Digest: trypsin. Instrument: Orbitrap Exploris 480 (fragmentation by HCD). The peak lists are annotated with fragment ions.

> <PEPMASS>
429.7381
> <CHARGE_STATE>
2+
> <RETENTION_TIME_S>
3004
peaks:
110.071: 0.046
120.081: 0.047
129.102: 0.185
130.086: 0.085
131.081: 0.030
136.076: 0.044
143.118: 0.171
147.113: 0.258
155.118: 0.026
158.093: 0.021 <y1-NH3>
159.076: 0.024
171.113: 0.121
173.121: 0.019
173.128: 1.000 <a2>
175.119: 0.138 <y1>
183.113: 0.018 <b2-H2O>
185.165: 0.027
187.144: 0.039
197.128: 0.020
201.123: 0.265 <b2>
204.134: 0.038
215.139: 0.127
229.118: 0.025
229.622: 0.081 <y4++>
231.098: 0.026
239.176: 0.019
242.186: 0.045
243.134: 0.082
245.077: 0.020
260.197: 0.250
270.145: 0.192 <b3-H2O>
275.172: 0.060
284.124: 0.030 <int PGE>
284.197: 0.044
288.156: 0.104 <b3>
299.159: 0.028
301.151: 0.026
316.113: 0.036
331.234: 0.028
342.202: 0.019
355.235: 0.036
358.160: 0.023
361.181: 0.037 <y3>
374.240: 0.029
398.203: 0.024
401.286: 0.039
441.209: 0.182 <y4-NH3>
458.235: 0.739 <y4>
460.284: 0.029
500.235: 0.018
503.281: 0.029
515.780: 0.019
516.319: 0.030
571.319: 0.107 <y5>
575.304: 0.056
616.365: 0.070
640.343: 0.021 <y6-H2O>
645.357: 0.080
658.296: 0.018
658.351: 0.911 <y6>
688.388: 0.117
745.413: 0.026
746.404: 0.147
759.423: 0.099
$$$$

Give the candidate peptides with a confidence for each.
{"SLSLPGER": 0.95}

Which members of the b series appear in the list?
b2 and b3.

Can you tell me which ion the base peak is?
The peak at m/z 173.128 is a2: the first 2 residues (SL), charge 1+, minus CO.